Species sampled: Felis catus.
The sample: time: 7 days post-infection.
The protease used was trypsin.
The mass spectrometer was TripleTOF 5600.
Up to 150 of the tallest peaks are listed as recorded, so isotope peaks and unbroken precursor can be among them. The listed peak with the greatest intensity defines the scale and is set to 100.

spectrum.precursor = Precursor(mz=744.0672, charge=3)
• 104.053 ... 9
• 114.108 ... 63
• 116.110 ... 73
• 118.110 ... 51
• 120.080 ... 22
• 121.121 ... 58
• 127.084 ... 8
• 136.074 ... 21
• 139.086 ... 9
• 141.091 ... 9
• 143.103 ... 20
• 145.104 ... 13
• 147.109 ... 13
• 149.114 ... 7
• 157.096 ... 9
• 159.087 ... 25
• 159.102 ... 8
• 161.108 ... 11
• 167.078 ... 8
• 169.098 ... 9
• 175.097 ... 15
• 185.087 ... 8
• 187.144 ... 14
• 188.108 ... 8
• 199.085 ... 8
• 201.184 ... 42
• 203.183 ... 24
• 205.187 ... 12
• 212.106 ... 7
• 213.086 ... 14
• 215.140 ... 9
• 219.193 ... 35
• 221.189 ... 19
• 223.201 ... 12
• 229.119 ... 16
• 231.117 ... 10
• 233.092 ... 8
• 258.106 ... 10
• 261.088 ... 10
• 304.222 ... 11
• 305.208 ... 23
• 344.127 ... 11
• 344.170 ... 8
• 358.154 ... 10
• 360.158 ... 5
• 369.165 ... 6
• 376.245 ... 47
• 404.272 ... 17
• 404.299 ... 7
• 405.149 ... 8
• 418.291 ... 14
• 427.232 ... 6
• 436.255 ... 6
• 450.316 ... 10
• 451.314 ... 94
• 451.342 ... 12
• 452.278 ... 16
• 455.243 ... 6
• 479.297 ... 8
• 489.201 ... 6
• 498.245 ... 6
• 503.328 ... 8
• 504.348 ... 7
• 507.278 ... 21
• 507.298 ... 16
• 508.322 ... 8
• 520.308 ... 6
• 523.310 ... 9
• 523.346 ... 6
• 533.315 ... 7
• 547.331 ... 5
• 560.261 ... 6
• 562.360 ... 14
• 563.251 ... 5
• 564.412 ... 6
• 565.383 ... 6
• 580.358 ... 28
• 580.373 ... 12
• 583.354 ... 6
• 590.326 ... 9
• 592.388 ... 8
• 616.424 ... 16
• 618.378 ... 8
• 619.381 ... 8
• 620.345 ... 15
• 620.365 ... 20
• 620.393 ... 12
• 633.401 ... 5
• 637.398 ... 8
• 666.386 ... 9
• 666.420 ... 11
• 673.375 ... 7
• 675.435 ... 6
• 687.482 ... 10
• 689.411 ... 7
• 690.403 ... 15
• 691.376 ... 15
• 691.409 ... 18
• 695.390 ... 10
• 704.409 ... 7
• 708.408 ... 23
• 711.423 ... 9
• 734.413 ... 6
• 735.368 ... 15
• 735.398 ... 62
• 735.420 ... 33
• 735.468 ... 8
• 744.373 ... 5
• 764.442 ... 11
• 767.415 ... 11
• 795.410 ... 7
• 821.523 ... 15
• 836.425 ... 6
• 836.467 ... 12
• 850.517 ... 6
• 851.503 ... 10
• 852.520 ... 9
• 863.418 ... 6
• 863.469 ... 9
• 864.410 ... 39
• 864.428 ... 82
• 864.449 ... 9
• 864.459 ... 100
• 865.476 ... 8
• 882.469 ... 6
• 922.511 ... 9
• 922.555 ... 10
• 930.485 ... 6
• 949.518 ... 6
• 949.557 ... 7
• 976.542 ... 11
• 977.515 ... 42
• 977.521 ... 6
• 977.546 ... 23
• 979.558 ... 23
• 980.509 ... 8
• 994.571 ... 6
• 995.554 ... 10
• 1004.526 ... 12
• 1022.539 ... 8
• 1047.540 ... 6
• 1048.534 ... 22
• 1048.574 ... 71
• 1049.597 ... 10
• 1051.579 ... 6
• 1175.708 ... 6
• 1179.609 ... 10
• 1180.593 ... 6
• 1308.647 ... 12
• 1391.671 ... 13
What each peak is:
451.314  y(1)+
580.358  y(2)+
708.408  y(3)+
922.555  y(5)+
1051.579  y(6)+
376.245  b(1)+
507.298  b(2)+
620.365  b(3)+
735.398  b(4)+
864.449  b(5)+
977.515  b(6)+
1048.574  b(7)+
1179.609  b(8)+
1308.647  b(9)+
562.360  y(2)-H2O+
690.403  y(3)-H2O+
691.376  y(3)-NH3+
1391.671  b(10)-H2O+
479.297  a(2)+
592.388  a(3)+
360.158  internal-MLD
489.201  internal-MLDE
104.053  Imm-M
114.108  reporter
116.110  reporter
118.110  reporter
121.121  reporter
Suggested sequence: [iTRAQ8plex]-AMLDELAMETLQEK[iTRAQ8plex]
Posterior probability: 0.99
Elemental formula: C82[13C]14H164N22[15N]2O31S2 | Calculated mass: 2229.1846 Da | Protein match: GRIP1 associated protein 1 (GRIPAP1, A0ABI7W379) | Protein's organism: Felis catus | Precursor neutral mass: 2229.180 Da